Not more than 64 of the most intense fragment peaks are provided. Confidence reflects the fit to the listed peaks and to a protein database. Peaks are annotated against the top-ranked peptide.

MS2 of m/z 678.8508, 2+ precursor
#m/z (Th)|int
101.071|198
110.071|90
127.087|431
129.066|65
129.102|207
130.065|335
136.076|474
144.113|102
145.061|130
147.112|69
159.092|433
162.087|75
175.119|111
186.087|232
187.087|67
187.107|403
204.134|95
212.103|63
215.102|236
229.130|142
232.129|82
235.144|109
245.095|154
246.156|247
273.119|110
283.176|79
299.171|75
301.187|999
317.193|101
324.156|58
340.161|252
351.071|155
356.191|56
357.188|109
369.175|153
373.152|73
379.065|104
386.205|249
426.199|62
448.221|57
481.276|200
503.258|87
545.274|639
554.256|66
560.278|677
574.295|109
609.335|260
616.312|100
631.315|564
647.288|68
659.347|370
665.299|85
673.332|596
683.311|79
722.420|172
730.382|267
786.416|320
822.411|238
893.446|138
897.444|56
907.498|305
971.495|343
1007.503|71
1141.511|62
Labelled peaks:
147.112,y1
204.134,y2
301.187,y3
448.221,y4
545.274,y5
616.312,y6
673.332,y7
786.416,y8
971.495,y10
215.102,b2
386.205,b3
129.102,y1-H2O
283.176,y3-H2O
481.276,y5-CH4SO
609.335,y7-CH4SO
722.420,y8-CH4SO
897.444,y9-NH3
907.498,y10-CH4SO
369.175,b3-NH3
426.199,b4-NH3
554.256,b5-NH3
187.107,a2
299.171,int(GQI)
356.191,int(GQIG)
357.188,int(K(carb)GQ)
373.152,int(GAPM(ox))
101.071,imm Q
Best candidate: DVK(carb)GQIGAPM(ox)PGK
Est. probability: 90%
PTMs: carbamylation on K3 and oxidation on M10; Error: +0.2 ppm; Explained intensity: 47%; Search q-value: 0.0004; Residues whose order the peaks leave open: D1-V2, G4-Q5

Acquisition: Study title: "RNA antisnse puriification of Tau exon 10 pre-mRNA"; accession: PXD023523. The material is from Homo sapiens. The sample: strain: SH-SY5Y; material: cells; genotype: stably expressing Tau minigene; treatment: Tau minigene pre-mRNA probe pull-down; extract: RNA antisense purification after UV crosslinking. Protease for the digest: trypsin. Acquisition: HCD on Q Exactive HF.